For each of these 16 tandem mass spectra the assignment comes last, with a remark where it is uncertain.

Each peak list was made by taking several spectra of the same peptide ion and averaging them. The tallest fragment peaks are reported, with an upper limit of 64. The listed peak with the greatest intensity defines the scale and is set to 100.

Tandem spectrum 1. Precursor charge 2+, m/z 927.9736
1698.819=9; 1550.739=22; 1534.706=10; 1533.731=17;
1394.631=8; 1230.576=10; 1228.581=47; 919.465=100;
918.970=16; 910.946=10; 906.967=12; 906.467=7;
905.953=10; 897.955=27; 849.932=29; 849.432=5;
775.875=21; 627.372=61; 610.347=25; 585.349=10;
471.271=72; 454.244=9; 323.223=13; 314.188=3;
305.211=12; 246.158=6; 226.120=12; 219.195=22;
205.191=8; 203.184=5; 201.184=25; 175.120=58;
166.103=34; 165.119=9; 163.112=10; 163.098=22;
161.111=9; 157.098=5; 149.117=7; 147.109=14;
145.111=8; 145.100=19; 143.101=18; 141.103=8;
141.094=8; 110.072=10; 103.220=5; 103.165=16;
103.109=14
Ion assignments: 175.12 y(1), 246.16 y(2), 471.27 y(4), 627.37 y(5), 1228.58 b(8), 454.24 y(4)-NH3, 610.35 y(5)-NH3, 918.97 prec-H2O^2+, 919.47 prec-NH3^2+, 226.12 int. PQ, 305.21 whole tag
Ranked matches:
* (+304.21)-Q(-17.03)TAFSQYDRPQAR (90%)
Mods: an iTRAQ 8-plex tag on the N-terminus and cyclisation to pyroglutamate on Q1 | Protein match: Bifunctional aldehyde-alcohol dehydrogenase AdhE (adhE, P0A9Q7)

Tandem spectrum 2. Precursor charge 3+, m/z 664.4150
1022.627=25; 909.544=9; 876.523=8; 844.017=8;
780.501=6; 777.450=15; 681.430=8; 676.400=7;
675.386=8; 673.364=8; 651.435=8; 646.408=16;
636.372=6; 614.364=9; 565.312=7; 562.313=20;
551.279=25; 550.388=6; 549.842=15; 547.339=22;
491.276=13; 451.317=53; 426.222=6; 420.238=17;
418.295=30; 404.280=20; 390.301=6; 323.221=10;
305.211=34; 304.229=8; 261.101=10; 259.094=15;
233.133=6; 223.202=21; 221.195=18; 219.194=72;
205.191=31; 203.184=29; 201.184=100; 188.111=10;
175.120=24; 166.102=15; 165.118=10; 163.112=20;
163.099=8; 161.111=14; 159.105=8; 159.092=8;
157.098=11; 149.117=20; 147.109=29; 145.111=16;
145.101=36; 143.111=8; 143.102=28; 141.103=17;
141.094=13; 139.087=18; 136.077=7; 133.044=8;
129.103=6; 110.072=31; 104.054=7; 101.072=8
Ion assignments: 451.32 y(1), 651.44 y(3), 404.28 b(1), 549.84 b(4)^2+, 614.36 b(5)^2+, 305.21 whole tag
Ranked matches:
* (+304.21)-VK(+304.21)FDELSLK(+304.21) (90%)
Mods: an iTRAQ 8-plex tag on the N-terminus, an iTRAQ 8-plex tag on K2 and an iTRAQ 8-plex tag on K9 | Protein match: Tail-specific protease (prc, P23865)

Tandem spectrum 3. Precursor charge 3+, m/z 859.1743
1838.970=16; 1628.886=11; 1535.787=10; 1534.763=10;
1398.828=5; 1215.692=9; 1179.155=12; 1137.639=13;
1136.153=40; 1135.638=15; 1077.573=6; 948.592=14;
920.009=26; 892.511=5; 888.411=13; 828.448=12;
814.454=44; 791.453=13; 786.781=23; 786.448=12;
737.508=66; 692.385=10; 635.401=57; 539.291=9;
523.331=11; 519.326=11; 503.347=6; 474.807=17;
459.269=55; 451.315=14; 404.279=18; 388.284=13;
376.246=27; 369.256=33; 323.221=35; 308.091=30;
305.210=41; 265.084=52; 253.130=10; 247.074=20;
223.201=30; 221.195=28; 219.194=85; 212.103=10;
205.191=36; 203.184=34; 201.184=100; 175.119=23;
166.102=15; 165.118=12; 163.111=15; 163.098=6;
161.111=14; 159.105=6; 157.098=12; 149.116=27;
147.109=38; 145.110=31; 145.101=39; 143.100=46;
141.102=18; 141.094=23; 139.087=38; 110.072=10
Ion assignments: 175.12 y(1), 459.27 y(4), 888.41 y(8), 814.45 y(12)^2+, 1838.97 y(14), 920.01 y(14)^2+, 737.51 b(1), 369.26 b(1)^2+, 948.59 b(3), 474.81 b(3)^2+, 523.33 b(4)^2+, 1135.64 b(13)-H2O^2+, 1136.15 b(13)-NH3^2+, 305.21 whole tag
Ranked matches:
* (+304.21)-K(+304.21)PNPPIK(+304.21)NEADNGLR (90%)
Mods: an iTRAQ 8-plex tag on the N-terminus, an iTRAQ 8-plex tag on K1 and an iTRAQ 8-plex tag on K7 | Protein match: Peptidyl-prolyl cis-trans isomerase A (ppiA, P0AFL3)

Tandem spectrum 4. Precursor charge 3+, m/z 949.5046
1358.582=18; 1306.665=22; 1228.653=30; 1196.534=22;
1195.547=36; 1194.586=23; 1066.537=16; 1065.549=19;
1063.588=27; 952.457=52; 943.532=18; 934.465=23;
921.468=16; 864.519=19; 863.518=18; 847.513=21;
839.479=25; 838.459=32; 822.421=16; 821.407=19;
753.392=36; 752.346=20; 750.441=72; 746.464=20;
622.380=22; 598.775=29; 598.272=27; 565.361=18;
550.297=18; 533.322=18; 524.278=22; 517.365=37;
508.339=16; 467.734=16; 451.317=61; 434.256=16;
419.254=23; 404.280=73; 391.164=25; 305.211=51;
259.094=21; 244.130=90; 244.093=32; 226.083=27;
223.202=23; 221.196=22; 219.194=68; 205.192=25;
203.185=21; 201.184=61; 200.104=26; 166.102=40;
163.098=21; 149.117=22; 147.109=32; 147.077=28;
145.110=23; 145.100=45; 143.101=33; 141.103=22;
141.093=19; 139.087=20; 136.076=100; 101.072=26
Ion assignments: 451.32 y(1), 508.34 y(2), 622.38 y(3), 750.44 y(5), 863.52 y(6), 1228.65 y(9), 404.28 b(1), 517.37 b(2), 746.46 b(5), 847.51 b(6), 1063.59 b(8), 1306.67 b(11), 244.09 int. N(+0.98)GA, 101.07 Q immonium, 136.08 Y immonium, 305.21 whole tag, 864.52 y(6) iso1
Ranked matches:
* (+304.21)-VIGTATSEN(+0.98)GAQAISDYLGANGK(+304.21) (99%)
Mods: an iTRAQ 8-plex tag on the N-terminus, deamidation on N9 and an iTRAQ 8-plex tag on K23 | Protein match: 3-oxoacyl-[acyl-carrier-protein] reductase FabG (fabG, P0AEK2)

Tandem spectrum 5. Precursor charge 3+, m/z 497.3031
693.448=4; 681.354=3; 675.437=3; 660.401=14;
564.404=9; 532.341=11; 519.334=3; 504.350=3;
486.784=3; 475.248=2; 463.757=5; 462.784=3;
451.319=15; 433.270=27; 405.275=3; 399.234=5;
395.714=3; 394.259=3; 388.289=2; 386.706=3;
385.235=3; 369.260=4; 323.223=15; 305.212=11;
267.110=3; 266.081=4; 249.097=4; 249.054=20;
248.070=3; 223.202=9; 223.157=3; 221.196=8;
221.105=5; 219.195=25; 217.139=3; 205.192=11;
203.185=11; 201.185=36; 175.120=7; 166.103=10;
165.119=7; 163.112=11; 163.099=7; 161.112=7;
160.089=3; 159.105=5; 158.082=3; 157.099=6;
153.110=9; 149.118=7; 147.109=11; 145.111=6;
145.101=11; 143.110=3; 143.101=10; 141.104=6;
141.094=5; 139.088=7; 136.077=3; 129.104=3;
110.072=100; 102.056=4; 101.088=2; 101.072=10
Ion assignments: 451.32 y(1), 564.40 y(2), 693.45 y(3), 433.27 b(1), 532.34 b(2), 660.40 b(3), 399.23 b(4)^2+, 463.76 b(5)^2+, 675.44 y(3)-H2O, 405.28 a(1), 504.35 a(2), 101.07 Q immonium, 102.06 E immonium, 110.07 H immonium, 305.21 whole tag
Ranked matches:
* (+304.21)-QVQHELK(+304.21) (99%)
Mods: an iTRAQ 8-plex tag on the N-terminus and an iTRAQ 8-plex tag on K7 | Protein match: Ribosomal RNA small subunit methyltransferase G (rsmG, P0A6U5)

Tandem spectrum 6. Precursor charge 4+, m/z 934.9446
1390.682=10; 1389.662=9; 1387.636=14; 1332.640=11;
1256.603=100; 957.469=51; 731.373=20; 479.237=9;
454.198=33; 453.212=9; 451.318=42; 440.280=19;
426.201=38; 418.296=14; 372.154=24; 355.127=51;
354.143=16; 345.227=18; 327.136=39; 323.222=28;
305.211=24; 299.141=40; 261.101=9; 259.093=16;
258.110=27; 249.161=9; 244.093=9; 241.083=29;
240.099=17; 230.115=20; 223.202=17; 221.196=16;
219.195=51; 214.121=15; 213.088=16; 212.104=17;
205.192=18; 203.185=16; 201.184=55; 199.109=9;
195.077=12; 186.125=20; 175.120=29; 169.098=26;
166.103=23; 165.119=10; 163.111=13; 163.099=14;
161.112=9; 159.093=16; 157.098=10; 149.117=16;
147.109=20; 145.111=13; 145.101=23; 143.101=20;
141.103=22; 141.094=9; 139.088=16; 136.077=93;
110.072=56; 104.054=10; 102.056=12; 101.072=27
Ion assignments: 175.12 y(1), 345.23 y(3), 731.37 y(7), 957.47 y(9), 479.24 y(9)^2+, 1256.60 y(12), 1387.64 y(13), 240.10 int. EGA-H2O, 258.11 int. EGA, 426.20 int. VYY, 101.07 Q immonium, 102.06 E immonium, 104.05 M immonium, 110.07 H immonium, 136.08 Y immonium, 305.21 whole tag
Ranked matches:
* (+304.21)-QENVYYYITTLNENYHMPAMPEGAEEGIR (60%)
* something else (40%)

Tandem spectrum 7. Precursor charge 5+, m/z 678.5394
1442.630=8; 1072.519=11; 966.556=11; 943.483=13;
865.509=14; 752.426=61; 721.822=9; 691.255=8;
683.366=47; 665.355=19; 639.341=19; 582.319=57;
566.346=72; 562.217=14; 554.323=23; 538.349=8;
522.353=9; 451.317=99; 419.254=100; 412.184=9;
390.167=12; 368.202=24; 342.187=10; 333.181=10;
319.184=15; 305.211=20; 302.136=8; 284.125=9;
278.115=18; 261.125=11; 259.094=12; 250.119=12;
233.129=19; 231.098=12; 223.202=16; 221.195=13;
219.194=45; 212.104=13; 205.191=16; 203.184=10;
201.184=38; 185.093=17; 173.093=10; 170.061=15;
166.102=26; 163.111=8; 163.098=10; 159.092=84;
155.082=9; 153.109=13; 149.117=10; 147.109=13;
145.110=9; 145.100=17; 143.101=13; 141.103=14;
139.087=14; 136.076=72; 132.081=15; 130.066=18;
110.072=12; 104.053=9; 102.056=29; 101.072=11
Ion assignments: 451.32 y(1), 566.35 y(2), 752.43 y(3), 865.51 y(4), 966.56 y(5), 419.25 b(1), 582.32 b(2), 683.37 b(3), 943.48 b(5), 1072.52 b(6), 368.20 y(3)-NH3^2+, 665.36 b(3)-H2O, 1442.63 b(10)-H2O, 554.32 a(2), 145.10 int. AT-CO, 155.08 int. AT-H2O, 173.09 int. AT, 231.10 int. TE, 233.13 int. PY-CO, 261.13 int. PY, 284.13 int. ATE-H2O, 302.14 int. ATE, 390.17 int. PYE, 562.22 int. PYEGD, 691.26 int. PYEGDE, 102.06 E immonium, 136.08 Y immonium, 159.09 W immonium, 305.21 whole tag
Ranked matches:
* (+304.21)-NYTPYEGDESFLAGATEATTTLWDK(+304.21) (90%)
Mods: an iTRAQ 8-plex tag on the N-terminus and an iTRAQ 8-plex tag on K25 | Protein match: Formate acetyltransferase 1 (pflB, P09373)

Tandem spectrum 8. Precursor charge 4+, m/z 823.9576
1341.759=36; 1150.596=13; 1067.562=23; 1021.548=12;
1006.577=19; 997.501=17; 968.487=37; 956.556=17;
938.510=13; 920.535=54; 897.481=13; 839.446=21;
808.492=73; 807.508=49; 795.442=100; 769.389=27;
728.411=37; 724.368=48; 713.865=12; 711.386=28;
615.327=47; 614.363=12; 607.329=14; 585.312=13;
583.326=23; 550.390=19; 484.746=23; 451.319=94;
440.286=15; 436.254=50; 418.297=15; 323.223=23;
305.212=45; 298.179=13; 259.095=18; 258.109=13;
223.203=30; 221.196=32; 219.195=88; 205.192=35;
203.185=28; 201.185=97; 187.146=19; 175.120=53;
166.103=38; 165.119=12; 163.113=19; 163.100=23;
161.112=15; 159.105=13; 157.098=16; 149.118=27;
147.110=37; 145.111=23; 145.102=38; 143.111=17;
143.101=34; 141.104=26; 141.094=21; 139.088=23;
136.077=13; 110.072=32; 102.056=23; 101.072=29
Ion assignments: 451.32 y(1), 550.39 y(2), 920.54 y(14)^2+, 1006.58 y(16)^2+, 436.25 b(1), 583.33 b(2), 711.39 b(3), 839.45 b(4), 968.49 b(5), 1067.56 b(6), 807.51 y(4)-H2O, 808.49 y(4)-NH3, 1150.60 b(7)-H2O, 101.07 Q immonium, 102.06 E immonium, 110.07 H immonium, 305.21 whole tag
Ranked matches:
* (+304.21)-MFQQEVTITAPNGLHTRPAAQFVK(+304.21) (90%)
Mods: an iTRAQ 8-plex tag on the N-terminus and an iTRAQ 8-plex tag on K24 | Protein match: Phosphocarrier protein HPr (ptsH, P0AA04)

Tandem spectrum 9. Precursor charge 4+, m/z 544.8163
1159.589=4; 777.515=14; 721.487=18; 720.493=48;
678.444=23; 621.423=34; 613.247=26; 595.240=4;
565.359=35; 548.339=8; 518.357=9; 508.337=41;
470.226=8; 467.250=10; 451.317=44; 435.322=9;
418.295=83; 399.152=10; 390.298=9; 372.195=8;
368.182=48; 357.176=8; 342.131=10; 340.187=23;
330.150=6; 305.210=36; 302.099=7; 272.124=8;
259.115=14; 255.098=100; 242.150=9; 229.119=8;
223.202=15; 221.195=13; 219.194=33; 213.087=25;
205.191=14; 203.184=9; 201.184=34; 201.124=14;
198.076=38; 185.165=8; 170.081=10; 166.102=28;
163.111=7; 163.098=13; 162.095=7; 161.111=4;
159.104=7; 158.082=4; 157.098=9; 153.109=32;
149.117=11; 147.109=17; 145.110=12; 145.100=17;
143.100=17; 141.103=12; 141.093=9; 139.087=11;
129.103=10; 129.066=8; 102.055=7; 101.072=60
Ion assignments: 451.32 y(1), 565.36 y(2), 678.44 y(3), 777.52 y(4), 418.30 b(1), 390.30 a(1), 518.36 a(2), 101.07 Q immonium, 102.06 E immonium, 305.21 whole tag
Ranked matches:
* (+304.21)-LQPDEGVDIQVLNK(+304.21) (90%)
Mods: an iTRAQ 8-plex tag on the N-terminus and an iTRAQ 8-plex tag on K14 | Protein match: Glucose-6-phosphate 1-dehydrogenase (zwf, P0AC53)

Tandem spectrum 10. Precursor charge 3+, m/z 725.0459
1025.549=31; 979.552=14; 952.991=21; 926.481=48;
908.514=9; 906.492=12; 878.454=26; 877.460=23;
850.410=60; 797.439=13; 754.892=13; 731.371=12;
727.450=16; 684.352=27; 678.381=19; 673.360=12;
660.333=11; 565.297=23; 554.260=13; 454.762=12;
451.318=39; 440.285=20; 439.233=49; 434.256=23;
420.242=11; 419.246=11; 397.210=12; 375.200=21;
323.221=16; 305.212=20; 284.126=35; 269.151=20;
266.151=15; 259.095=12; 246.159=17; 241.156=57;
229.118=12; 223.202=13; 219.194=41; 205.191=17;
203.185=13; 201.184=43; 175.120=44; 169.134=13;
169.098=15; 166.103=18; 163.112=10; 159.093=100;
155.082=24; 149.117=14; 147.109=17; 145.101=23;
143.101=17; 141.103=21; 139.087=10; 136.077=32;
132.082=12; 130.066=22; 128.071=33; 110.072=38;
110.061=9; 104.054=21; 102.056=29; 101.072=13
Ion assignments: 175.12 y(1), 439.23 y(3), 684.35 b(3), 797.44 b(4), 926.48 b(5), 1025.55 b(6), 101.07 Q immonium, 102.06 E immonium, 136.08 Y immonium, 159.09 W immonium, 305.21 whole tag
Ranked matches:
* (+304.21)-TYDLEVWIPAQNTYR (90%)
Mods: an iTRAQ 8-plex tag on the N-terminus | Protein match: Serine--tRNA ligase (serS, P0A8L1)

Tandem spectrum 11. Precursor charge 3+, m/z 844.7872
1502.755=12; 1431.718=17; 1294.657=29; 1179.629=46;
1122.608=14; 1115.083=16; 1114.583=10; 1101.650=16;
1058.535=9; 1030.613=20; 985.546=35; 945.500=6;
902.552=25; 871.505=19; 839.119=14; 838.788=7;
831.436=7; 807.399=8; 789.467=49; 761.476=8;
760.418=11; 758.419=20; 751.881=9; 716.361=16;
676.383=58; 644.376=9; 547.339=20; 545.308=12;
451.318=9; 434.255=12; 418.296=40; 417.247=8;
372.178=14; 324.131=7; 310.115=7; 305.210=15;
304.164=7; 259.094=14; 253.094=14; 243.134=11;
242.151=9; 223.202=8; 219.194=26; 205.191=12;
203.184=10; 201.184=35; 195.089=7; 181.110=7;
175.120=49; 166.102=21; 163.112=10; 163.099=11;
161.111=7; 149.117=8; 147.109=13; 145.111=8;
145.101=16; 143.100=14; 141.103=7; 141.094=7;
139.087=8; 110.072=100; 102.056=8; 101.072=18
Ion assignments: 175.12 y(1), 304.16 y(2), 417.25 y(3), 545.31 y(4), 644.38 y(5), 758.42 y(6), 871.51 y(7), 985.55 y(8), 1122.61 y(9), 1179.63 y(10), 1294.66 y(11), 1431.72 y(12), 716.36 y(12)^2+, 1502.76 y(13), 751.88 y(13)^2+, 418.30 b(1), 547.34 b(2), 676.38 b(3), 789.47 b(4), 902.55 b(5), 1030.61 b(6), 1101.65 b(7), 831.44 b(12)^2+, 807.40 y(14)-NH3^2+, 761.48 a(4), 838.79 prec-H2O^3+, 839.12 prec-NH3^3+, 195.09 int. GH, 242.15 int. IQ, 243.13 int. EI, 253.09 int. HD, 259.09 int. EE, 310.12 int. HDG, 324.13 int. AHD, 372.18 int. EEI, 101.07 Q immonium, 102.06 E immonium, 110.07 H immonium, 305.21 whole tag
Ranked matches:
* (+304.21)-LEEIIQAHDGHNLNVQLER (99%)
Mods: an iTRAQ 8-plex tag on the N-terminus | Protein match: Energy-dependent translational throttle protein EttA (ettA, P0A9W3)

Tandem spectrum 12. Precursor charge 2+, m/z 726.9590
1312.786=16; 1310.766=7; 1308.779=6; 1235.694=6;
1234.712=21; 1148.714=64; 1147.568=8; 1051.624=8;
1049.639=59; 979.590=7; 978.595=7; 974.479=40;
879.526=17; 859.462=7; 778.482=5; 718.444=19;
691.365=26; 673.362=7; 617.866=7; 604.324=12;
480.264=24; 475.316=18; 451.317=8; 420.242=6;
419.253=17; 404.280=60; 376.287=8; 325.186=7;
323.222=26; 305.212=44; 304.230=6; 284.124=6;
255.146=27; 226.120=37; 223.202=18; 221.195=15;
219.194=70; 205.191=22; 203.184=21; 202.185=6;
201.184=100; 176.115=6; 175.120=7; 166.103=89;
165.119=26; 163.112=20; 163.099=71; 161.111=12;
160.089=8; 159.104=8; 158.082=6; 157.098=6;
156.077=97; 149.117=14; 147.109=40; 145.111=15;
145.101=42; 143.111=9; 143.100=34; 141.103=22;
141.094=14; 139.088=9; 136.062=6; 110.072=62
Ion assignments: 175.12 y(1), 778.48 y(4), 879.53 y(5), 978.60 y(6), 1049.64 y(7), 404.28 b(1), 475.32 b(2), 376.29 a(1), 718.44 prec-NH3^2+, 305.21 whole tag, 979.59 y(6) iso1
Ranked matches:
* (+304.21)-VAVTGNK(+304.21)R (90%)
Mods: an iTRAQ 8-plex tag on the N-terminus and an iTRAQ 8-plex tag on K7 | Protein match: Large ribosomal subunit protein uL13 (rplM, P0AA10)

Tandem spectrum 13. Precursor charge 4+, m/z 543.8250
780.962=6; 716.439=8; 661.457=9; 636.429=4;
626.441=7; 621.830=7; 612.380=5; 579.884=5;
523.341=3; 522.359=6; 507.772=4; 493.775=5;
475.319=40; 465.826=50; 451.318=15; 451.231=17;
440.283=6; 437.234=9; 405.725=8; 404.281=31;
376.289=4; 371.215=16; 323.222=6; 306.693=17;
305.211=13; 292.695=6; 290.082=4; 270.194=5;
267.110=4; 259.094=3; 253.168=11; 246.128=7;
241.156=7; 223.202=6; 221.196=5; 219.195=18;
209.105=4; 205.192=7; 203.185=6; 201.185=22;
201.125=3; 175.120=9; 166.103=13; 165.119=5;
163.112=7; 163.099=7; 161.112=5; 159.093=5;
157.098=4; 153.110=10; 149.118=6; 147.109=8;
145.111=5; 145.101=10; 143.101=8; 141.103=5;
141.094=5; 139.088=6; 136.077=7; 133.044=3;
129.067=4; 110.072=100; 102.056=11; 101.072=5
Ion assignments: 451.32 y(1), 661.46 y(3), 465.83 y(5)^2+, 523.34 y(6)^2+, 579.88 y(7)^2+, 636.43 y(8)^2+, 716.44 y(9)^2+, 780.96 y(10)^2+, 404.28 b(1), 475.32 b(2), 612.38 b(3), 306.69 b(3)^2+, 371.22 b(4)^2+, 451.23 b(5)^2+, 507.77 b(6)^2+, 621.83 b(8)^2+, 376.29 a(1), 209.11 int. AH, 267.11 int. HE, 270.19 int. IR, 290.08 int. EC(+57.02), 102.06 E immonium, 110.07 H immonium, 133.04 C(cam) immonium, 305.21 whole tag
Ranked matches:
* (+304.21)-VAHEC(+57.02)ILDIRPLK(+304.21) (99%)
Mods: an iTRAQ 8-plex tag on the N-terminus, carbamidomethylation on C5 and an iTRAQ 8-plex tag on K13 | Protein match: Glycine dehydrogenase (decarboxylating) (gcvP, P33195)

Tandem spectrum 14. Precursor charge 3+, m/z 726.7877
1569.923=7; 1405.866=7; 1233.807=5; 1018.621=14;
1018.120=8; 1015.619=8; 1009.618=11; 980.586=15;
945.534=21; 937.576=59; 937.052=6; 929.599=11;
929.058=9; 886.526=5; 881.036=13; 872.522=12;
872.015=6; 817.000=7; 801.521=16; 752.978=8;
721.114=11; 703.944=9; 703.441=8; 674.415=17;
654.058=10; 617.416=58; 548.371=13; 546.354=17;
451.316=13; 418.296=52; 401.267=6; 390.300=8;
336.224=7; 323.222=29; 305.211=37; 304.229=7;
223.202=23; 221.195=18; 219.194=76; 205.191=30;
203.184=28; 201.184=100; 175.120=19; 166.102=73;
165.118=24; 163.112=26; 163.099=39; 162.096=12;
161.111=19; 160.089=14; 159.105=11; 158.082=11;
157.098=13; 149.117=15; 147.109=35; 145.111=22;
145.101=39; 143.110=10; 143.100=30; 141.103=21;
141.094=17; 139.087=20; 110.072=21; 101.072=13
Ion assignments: 451.32 y(1), 548.37 y(2), 801.52 y(4), 401.27 y(4)^2+, 1233.81 y(5), 617.42 y(5)^2+, 1405.87 y(7), 703.44 y(7)^2+, 752.98 y(8)^2+, 817.00 y(9)^2+, 881.04 y(10)^2+, 418.30 b(1), 546.35 b(2), 674.42 b(3), 945.53 b(6), 872.02 y(10)-H2O^2+, 872.52 y(10)-NH3^2+, 390.30 a(1), 721.11 prec-NH3^3+, 101.07 Q immonium, 305.21 whole tag, 703.94 y(7)^2+ iso1
Ranked matches:
* (+304.21)-LQQVGDK(+304.21)PRPK(+304.21) (99%)
Mods: an iTRAQ 8-plex tag on the N-terminus, an iTRAQ 8-plex tag on K7 and an iTRAQ 8-plex tag on K11 | Protein match: Transcription termination/antitermination protein NusG (nusG, P0AFG0)

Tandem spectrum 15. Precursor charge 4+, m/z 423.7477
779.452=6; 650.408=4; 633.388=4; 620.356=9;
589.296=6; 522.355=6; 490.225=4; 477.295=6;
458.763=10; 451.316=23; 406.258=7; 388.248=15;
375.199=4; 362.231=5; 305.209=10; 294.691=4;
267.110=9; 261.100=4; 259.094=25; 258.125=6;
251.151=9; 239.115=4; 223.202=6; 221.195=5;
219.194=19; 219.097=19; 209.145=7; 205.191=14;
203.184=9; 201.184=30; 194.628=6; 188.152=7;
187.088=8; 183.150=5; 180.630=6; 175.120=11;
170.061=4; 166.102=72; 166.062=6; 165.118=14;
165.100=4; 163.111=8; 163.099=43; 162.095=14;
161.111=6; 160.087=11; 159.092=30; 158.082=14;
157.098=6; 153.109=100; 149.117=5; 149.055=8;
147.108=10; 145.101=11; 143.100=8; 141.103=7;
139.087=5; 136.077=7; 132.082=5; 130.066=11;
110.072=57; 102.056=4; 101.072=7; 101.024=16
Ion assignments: 451.32 y(1), 522.36 y(2), 650.41 y(3), 779.45 y(4), 458.76 y(5)^2+, 406.26 b(1), 477.30 b(2), 633.39 y(3)-NH3, 101.07 Q immonium, 102.06 E immonium, 110.07 H immonium, 159.09 W immonium, 305.21 whole tag
Ranked matches:
* (+304.21)-TAWIHEQAK(+304.21) (99%)
Mods: an iTRAQ 8-plex tag on the N-terminus and an iTRAQ 8-plex tag on K9 | Protein match: Universal stress protein E (uspE, P0AAC0)

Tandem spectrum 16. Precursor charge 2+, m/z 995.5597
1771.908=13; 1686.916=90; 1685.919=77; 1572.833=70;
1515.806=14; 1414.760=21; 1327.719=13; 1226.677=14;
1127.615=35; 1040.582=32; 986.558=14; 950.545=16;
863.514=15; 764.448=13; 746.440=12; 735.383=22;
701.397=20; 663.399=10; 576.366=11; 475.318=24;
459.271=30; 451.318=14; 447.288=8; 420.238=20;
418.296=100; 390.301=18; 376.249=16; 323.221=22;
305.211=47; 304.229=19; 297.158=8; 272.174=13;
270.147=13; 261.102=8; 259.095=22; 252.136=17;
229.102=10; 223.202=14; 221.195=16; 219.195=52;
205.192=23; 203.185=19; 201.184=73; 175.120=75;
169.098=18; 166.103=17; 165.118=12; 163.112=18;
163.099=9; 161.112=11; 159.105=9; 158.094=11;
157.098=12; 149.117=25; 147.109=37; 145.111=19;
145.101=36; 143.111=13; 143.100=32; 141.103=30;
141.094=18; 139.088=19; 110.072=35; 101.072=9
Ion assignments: 175.12 y(1), 459.27 y(4), 701.40 y(6), 1040.58 y(9), 1127.62 y(10), 1226.68 y(11), 1327.72 y(12), 1414.76 y(13), 1515.81 y(14), 1572.83 y(15), 418.30 b(1), 475.32 b(2), 576.37 b(3), 663.40 b(4), 764.45 b(5), 863.51 b(6), 950.55 b(7), 158.09 y(1)-NH3, 746.44 b(5)-H2O, 390.30 a(1), 986.56 prec-H2O^2+, 305.21 whole tag
Ranked matches:
* (+304.21)-LGTSTVSPIELENAVR (99%)
Mods: an iTRAQ 8-plex tag on the N-terminus | Protein match: Bifunctional protein HldE (hldE, P76658)

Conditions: Species of origin: Escherichia coli. Fragmented by HCD.